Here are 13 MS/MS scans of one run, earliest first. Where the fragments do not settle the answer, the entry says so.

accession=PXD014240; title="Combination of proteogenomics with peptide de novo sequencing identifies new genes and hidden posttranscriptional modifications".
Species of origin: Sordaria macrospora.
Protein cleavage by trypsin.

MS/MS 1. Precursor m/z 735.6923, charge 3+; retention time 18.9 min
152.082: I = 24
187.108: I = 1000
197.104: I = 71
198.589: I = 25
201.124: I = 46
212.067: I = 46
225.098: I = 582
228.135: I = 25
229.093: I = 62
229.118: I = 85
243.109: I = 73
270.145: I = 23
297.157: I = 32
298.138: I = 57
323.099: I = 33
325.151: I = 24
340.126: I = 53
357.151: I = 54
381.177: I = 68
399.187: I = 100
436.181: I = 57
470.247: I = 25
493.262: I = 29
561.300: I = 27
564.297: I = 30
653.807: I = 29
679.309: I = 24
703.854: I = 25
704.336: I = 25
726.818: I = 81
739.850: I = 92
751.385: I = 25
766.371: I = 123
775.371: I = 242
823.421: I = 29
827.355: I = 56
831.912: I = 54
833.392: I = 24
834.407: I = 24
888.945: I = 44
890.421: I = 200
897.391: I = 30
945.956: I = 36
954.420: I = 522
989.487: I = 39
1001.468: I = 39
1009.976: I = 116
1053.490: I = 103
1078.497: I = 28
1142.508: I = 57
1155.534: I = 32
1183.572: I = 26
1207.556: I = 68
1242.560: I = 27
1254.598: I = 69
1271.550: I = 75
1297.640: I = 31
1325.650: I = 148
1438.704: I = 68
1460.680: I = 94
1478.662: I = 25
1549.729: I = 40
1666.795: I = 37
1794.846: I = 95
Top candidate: HSPTATRPSANGETAALNNQPA (fairly high)
Chemical formula: C90H145N31O34
Precursor mass error: -0.9 ppm
Precursor neutral mass: 2204.055 Da
Peaks accounted for: 187.108 y2, 197.104 a2, 225.098 b2, 228.135 internal LN, 229.093 internal NN, 243.109 internal NQ, 270.145 internal PTA, 297.157 y3-H2O, 298.138 y3-NH3, 357.151 internal NNQ, 653.807 b13²⁺, 704.336 b14²⁺, 739.850 b15²⁺, 751.385 b7, 766.371 b16-H2O²⁺, 775.371 b16²⁺, 831.912 b17²⁺, 888.945 b18²⁺, 945.956 b19²⁺, 989.487 b10-NH3, 1001.468 b20-NH3²⁺, 1009.976 b20²⁺, 1460.680 b15-H2O, 1549.729 b16

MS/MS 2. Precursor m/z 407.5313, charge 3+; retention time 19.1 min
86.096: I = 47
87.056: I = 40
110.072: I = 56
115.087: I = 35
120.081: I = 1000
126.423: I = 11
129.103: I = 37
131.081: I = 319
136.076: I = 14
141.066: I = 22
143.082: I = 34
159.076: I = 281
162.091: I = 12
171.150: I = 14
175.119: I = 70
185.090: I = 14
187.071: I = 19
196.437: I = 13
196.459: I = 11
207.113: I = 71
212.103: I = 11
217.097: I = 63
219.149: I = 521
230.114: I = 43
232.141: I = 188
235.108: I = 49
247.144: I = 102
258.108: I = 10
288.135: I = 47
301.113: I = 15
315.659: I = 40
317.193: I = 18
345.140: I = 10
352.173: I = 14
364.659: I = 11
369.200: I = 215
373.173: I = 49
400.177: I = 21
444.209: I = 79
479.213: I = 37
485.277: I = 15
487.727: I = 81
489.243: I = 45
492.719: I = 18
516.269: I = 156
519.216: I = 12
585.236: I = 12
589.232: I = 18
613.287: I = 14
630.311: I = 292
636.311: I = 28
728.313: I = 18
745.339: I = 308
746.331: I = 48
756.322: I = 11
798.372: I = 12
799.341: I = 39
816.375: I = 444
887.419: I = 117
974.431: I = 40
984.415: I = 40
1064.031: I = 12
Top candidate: VFSAADNFHGR (high)
Chemical formula: C54H77N17O16
Precursor mass error: -1.1 ppm
Precursor neutral mass: 1219.572 Da
Peaks accounted for: 87.056 imm. N, 110.072 imm. H, 115.087 internal AA-CO, 120.081 imm. F, 131.081 internal SA-CO, 141.066 internal SA-H2O, 143.082 internal AA, 159.076 internal SA, 175.119 y1, 187.071 internal AD, 207.113 internal FS-CO, 212.103 internal SAA-H2O, 217.097 internal FS-H2O, 219.149 a2, 230.114 internal SAA, 232.141 y2, 235.108 internal FS, 247.144 b2, 258.108 internal AAD, 301.113 internal ADN, 315.659 y5²⁺, 345.140 internal SAAD, 352.173 y3-NH3, 364.659 y6-NH3²⁺, 369.200 y3, 373.173 y6²⁺, 400.177 y7-NH3²⁺, 444.209 y8²⁺, 479.213 y9-NH3²⁺, 487.727 y9²⁺, 516.269 y4, 613.287 y5-NH3, 630.311 y5, 728.313 y6-NH3, 745.339 y6, 798.372 y7-H2O, 799.341 y7-NH3, 816.375 y7, 887.419 y8

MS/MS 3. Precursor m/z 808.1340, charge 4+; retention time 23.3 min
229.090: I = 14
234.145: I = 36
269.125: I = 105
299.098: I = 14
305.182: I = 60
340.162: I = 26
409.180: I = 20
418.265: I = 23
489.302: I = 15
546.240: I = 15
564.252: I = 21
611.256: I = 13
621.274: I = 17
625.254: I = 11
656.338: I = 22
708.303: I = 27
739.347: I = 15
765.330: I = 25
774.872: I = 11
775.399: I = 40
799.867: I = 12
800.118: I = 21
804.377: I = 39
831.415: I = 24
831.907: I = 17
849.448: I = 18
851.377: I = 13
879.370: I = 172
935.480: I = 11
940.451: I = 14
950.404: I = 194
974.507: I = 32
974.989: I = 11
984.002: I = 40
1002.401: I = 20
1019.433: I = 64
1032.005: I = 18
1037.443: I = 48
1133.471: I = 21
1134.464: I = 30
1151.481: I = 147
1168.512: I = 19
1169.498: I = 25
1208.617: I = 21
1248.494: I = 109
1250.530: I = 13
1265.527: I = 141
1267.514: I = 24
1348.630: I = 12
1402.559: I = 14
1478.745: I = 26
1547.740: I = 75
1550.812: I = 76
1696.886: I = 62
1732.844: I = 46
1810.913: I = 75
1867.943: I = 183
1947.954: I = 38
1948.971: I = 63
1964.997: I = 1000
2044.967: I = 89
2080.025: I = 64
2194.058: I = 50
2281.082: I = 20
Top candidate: (+26)-GGQASHGSGNASNNPGNFANRPHEEVQAIASK (fairly high)
Precursor mass error: +0.7 ppm
Precursor neutral mass: 3228.507 Da
Peaks accounted for: 234.145 y2, 269.125 b3, 305.182 y3, 340.162 b4, 409.180 b5-H2O, 418.265 y4, 489.302 y5, 546.240 b6-H2O, 564.252 b6, 621.274 b7, 708.303 b8, 765.330 b9, 775.399 y14²⁺, 851.377 a10, 879.370 b10, 950.404 b11, 974.507 y9, 1019.433 b12-H2O, 1037.443 b12, 1133.471 b13-H2O, 1134.464 b13-NH3, 1151.481 b13, 1208.617 y11, 1248.494 b14-NH3, 1265.527 b14, 1402.559 b16-NH3, 1696.886 y15, 1810.913 y16, 1867.943 y17, 1947.954 y18-NH3, 1948.971 y18-NH3 13C, 1964.997 y18

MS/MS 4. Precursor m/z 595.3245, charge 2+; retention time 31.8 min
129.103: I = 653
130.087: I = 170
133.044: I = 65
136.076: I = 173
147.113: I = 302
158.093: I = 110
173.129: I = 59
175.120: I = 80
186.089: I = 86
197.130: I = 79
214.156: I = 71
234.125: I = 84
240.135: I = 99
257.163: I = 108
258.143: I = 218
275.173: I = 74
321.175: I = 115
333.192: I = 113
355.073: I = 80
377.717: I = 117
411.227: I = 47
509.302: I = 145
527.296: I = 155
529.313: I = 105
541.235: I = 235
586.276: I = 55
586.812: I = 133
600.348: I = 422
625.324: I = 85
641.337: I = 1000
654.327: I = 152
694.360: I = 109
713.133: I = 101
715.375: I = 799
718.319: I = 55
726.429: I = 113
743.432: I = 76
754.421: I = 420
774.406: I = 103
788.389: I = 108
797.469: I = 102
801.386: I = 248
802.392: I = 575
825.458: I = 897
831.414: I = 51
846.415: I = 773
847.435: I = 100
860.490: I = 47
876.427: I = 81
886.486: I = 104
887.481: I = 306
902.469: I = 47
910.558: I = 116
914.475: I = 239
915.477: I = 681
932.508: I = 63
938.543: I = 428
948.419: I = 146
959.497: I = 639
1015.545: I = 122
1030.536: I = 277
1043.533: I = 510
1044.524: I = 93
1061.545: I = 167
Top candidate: GDRPDLFLQK at M+1 (fairly high)
Chemical formula: C53H85N15O16
Precursor neutral mass: 1188.634 Da (M+1 peak)
Peaks accounted for: 129.103 y1-H2O, 130.087 y1-NH3, 147.113 y1, 257.163 y2-H2O, 258.143 y2-NH3, 275.173 y2, 541.235 b5, 654.327 b6, 801.386 b7, 802.392 b7 13C, 860.490 y7, 886.486 a8, 887.481 a8 13C, 914.475 b8, 915.477 b8 13C

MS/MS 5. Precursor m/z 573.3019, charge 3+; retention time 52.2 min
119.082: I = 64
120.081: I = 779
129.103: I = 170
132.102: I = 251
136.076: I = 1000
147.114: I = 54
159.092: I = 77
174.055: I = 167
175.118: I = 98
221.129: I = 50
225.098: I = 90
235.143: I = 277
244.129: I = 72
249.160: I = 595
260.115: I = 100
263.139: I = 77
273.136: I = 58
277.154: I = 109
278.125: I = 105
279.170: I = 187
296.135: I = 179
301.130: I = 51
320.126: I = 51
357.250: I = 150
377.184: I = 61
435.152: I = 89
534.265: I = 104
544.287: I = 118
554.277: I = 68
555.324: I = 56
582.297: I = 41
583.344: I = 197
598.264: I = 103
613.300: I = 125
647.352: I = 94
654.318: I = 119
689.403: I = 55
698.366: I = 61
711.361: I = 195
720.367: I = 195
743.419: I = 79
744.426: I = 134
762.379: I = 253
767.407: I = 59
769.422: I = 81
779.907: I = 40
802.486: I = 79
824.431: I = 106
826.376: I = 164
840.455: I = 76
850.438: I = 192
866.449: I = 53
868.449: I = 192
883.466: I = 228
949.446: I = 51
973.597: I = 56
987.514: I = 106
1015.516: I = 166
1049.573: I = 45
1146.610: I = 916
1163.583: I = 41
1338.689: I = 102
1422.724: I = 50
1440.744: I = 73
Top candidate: YIASHPSTRPDLTFL (high)
Chemical formula: C79H120N20O23
Precursor mass error: +0.2 ppm
Precursor neutral mass: 1716.884 Da
Peaks accounted for: 120.081 imm. F, 132.102 y1, 136.076 imm. Y, 225.098 internal SH, 249.160 a2, 277.154 b2, 278.125 internal ASH-H2O, 279.170 y2, 296.135 internal ASH, 554.277 b5-H2O, 613.300 b11²⁺, 654.318 internal PSTRPD, 711.361 b13-H2O²⁺, 720.367 b13²⁺, 1049.573 y9, 1146.610 y10, 1338.689 b12

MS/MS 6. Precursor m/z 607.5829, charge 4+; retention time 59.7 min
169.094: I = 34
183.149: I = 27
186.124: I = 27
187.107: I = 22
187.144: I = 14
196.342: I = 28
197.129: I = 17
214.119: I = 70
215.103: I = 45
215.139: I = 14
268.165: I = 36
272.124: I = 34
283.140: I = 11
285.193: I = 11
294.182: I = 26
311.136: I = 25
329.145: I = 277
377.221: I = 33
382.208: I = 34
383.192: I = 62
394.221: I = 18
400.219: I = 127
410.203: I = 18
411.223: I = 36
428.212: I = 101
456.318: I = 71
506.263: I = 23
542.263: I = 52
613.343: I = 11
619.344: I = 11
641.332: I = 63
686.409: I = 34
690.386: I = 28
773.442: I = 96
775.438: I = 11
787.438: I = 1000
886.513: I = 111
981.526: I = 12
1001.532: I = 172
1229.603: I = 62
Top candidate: KDSGKELNDELPITLSTEPVIK at M+1 (low)
Precursor neutral mass: 2426.302 Da (M+1 peak)
Peaks accounted for: 428.212 b8-NH3²⁺, 456.318 y4, 686.409 y6, 773.442 y7, 1229.603 b11

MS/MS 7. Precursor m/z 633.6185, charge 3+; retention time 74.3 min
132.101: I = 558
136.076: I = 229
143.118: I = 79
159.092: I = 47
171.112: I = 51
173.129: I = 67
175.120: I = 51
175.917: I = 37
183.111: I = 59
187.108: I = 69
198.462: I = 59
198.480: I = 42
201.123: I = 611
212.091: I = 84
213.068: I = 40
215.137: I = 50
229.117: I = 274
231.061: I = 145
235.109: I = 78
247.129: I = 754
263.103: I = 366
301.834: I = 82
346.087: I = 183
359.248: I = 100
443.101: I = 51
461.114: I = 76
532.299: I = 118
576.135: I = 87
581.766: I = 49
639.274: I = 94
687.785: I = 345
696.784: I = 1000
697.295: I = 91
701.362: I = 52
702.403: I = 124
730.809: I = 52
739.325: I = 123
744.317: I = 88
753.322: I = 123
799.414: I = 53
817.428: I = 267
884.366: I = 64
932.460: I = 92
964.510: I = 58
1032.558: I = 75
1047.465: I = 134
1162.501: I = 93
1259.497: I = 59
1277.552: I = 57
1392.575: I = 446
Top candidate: RKGW(kyn)GLDDDDDDLFDI (fairly high)
Chemical formula: C81H119N21O32
Precursor mass error: +0.4 ppm
Precursor neutral mass: 1897.834 Da
Peaks accounted for: 132.101 y1, 143.118 internal GL-CO, 159.092 imm. W, 171.112 internal GL, 229.117 y2-H2O, 231.061 internal DD, 235.109 internal FD-CO, 247.129 y2, 263.103 internal FD, 346.087 internal DDD, 461.114 internal DDDD, 532.299 b4, 581.766 b10²⁺, 639.274 b11²⁺, 687.785 b12-H2O²⁺, 696.784 b12²⁺, 702.403 b6, 744.317 b13-H2O²⁺, 753.322 b13²⁺, 799.414 b7-H2O, 817.428 b7, 884.366 b15²⁺, 932.460 b8, 1047.465 b9, 1162.501 b10, 1277.552 b11, 1392.575 b12

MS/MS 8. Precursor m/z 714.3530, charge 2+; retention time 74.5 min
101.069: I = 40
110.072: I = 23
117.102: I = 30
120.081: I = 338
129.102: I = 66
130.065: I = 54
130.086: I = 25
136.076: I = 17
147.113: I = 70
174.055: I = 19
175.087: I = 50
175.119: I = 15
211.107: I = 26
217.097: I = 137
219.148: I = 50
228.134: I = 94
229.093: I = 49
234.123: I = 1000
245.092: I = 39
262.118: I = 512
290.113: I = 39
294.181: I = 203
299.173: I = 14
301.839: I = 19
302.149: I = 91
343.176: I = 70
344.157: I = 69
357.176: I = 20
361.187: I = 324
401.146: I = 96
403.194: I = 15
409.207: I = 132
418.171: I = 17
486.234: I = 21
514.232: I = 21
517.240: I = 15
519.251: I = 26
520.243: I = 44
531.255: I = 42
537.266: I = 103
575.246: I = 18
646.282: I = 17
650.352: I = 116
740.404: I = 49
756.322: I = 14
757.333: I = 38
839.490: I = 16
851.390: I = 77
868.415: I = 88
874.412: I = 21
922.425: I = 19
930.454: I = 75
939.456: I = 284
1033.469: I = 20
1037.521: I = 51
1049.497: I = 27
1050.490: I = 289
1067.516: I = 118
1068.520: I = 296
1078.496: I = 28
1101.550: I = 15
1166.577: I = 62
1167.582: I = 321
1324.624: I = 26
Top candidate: NFVQAW(diox)LQDFK (fairly high)
Chemical formula: C67H94N16O19
Precursor mass error: +2.3 ppm
Precursor neutral mass: 1426.691 Da
Peaks accounted for: 101.069 imm. Q, 120.081 imm. F, 129.102 y1-H2O, 130.086 y1-NH3, 147.113 y1, 228.134 internal VQ, 234.123 a2, 245.092 b2-NH3, 262.118 b2, 290.113 internal AW(diox), 294.181 y2, 299.173 internal VQA, 343.176 b3-H2O, 344.157 b3-NH3, 357.176 internal LQD, 361.187 b3, 403.194 internal AW(diox)L, 409.207 y3, 418.171 internal QAW(diox), 517.240 internal VQAW(diox), 519.251 y4-H2O, 520.243 y4-NH3, 531.255 internal QAW(diox)L, 537.266 y4, 575.246 internal W(diox)LQD, 650.352 y5, 851.390 y6-NH3, 868.415 y6, 874.412 b7-NH3, 922.425 y7-NH3, 939.456 y7, 1049.497 y8-H2O, 1050.490 y8-NH3, 1067.516 y8, 1166.577 y9

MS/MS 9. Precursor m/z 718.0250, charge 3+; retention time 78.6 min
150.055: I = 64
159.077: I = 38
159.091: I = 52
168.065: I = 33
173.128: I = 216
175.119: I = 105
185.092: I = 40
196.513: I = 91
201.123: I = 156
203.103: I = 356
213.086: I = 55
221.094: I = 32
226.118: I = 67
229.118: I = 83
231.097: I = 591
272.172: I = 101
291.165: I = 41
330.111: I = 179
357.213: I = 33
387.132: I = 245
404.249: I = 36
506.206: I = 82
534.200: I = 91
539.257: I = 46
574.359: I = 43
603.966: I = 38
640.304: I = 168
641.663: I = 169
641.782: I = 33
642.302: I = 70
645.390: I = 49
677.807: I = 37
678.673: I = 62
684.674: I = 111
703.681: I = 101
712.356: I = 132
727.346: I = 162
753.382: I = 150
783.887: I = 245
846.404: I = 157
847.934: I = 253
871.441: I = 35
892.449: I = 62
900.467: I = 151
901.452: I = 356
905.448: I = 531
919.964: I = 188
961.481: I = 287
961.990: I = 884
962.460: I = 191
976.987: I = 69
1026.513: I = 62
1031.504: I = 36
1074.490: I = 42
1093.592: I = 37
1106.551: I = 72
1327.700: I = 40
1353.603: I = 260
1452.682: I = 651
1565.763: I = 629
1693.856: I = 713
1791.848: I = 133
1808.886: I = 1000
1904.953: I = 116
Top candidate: TEIDKIVAWLDENQQATR, carrying a sodium ion in place of a proton (+21.982 Da) at an undetermined site (fairly high)
Precursor neutral mass: 2151.053 Da
Peaks accounted for: 159.091 imm. W, 175.119 y1, 201.123 internal ID-CO, 203.103 a2, 213.086 b2-H2O, 229.118 internal ID, 231.097 b2, 357.213 internal IDK, 712.356 parent-NH3³⁺, 846.404 y7, 961.481 y16²⁺, 1353.603 y11, 1452.682 y12, 1565.763 y13, 1693.856 y14, 1791.848 y15-NH3, 1808.886 y15, 1904.953 y16-NH3

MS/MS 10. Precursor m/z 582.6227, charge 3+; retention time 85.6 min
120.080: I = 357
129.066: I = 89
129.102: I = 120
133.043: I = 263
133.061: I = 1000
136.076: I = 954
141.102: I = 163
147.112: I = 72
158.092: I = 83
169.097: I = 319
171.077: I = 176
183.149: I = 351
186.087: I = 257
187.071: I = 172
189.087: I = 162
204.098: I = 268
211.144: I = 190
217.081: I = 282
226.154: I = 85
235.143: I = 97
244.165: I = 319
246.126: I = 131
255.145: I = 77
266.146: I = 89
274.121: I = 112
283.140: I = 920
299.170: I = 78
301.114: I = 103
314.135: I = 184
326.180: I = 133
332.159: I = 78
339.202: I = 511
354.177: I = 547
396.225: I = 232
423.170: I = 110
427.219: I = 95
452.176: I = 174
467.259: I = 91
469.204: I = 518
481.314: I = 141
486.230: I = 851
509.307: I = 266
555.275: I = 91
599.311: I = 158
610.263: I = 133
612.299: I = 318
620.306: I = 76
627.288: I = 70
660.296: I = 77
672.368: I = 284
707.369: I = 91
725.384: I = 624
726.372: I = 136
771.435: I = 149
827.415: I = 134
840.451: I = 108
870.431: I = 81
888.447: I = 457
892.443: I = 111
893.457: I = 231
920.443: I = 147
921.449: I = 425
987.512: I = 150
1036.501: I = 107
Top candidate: TDPIQGLYVC(cam)LPANAN (high)
Chemical formula: C76H120N20O25S
Precursor mass error: +0.5 ppm
Precursor neutral mass: 1744.846 Da
Peaks accounted for: 133.043 imm. C(cam), 133.061 y1, 136.076 imm. Y, 141.102 internal PA-CO, 169.097 internal PA, 183.149 internal PI-CO, 186.087 y2-H2O, 187.071 y2-NH3, 189.087 a2, 204.098 y2, 211.144 internal PI, 217.081 b2, 246.126 internal C(cam)L-CO, 274.121 internal C(cam)L, 283.140 internal PAN, 299.170 internal IQG, 301.114 y3-NH3, 314.135 b3, 339.202 internal PIQ, 354.177 internal PANA, 396.225 internal PIQG, 423.170 internal YVC(cam), 427.219 b4, 469.204 y5-NH3, 486.230 y5, 509.307 internal PIQGL, 555.275 b5, 599.311 y6, 612.299 b6, 672.368 internal PIQGLY, 707.369 b7-H2O, 725.384 b7, 870.431 b8-H2O, 888.447 b8, 987.512 b9

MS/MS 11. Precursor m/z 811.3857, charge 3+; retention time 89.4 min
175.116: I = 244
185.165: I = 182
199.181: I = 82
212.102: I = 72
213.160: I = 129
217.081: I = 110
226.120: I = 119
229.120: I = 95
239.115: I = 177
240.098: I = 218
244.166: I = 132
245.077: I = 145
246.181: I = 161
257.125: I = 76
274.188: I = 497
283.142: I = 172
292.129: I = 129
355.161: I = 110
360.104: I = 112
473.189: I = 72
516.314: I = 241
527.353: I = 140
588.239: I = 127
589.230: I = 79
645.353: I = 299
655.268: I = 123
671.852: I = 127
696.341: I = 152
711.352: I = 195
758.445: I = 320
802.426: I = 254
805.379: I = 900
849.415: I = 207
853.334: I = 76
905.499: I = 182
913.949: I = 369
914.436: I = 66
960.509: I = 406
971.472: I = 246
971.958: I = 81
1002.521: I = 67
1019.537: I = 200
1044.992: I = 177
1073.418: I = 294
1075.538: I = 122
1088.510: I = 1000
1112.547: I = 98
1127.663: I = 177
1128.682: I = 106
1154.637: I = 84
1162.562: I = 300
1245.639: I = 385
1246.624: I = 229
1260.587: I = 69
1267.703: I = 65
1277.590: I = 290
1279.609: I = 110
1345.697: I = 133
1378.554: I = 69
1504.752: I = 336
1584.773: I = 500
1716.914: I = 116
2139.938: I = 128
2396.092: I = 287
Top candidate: no reliable match
Precursor neutral mass: 2431.135 Da

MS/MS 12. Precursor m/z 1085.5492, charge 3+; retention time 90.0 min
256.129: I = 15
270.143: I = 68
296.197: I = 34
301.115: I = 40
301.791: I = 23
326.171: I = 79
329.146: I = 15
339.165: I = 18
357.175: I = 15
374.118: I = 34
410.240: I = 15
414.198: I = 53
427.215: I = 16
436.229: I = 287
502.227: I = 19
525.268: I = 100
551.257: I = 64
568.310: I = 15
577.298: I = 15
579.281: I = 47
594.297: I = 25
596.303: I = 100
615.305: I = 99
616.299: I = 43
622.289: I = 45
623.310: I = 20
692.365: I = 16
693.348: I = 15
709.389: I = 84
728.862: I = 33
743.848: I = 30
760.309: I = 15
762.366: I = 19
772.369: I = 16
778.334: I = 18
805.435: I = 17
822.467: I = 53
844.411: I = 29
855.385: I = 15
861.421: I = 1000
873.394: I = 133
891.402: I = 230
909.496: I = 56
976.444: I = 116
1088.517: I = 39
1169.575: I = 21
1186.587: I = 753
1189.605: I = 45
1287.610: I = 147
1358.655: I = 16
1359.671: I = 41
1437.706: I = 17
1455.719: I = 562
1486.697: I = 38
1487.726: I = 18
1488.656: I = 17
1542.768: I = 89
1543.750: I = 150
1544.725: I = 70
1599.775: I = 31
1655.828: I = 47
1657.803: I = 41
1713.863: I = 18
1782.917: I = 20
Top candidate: EFKDEEIPVVNDAILSPATPLDPAAAN(deam)GFGR (fairly high)
Chemical formula: C145H224N36O49
Precursor mass error: +3.5 ppm
Precursor neutral mass: 3253.626 Da
Peaks accounted for: 256.129 internal SPA, 270.143 internal PAT, 296.197 internal PVV, 301.115 internal NDA, 326.171 internal PLD, 329.146 internal VND, 357.175 internal SPAT, 374.118 internal DEE, 410.240 internal PVVN, 414.198 internal NDAI, 427.215 internal TPLD, 436.229 y4, 502.227 b4-H2O, 551.257 y5, 596.303 internal PVVNDA, 622.289 y6, 743.848 b13²⁺, 760.309 b6-H2O, 778.334 b6, 844.411 y9-NH3, 861.421 y9, 873.394 b7-H2O, 891.402 b7, 976.444 y10, 1169.575 b10-NH3, 1186.587 b10, 1287.610 y13, 1358.655 y14, 1359.671 y27-NH3²⁺, 1437.706 y15-H2O, 1455.719 y15, 1486.697 b13, 1542.768 y16, 1599.775 b14, 1655.828 y17

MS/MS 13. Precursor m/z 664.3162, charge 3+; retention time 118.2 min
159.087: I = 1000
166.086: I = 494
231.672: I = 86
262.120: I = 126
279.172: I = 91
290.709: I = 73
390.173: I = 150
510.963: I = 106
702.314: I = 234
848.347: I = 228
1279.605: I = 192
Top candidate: FNQPTNYFSAENLWIF (fairly high)
Chemical formula: C96H127N21O26
Precursor mass error: +0.3 ppm
Precursor neutral mass: 1989.927 Da
Peaks accounted for: 166.086 y1, 262.120 b2, 279.172 y2, 390.173 b3, 702.314 b6, 848.347 b7-NH3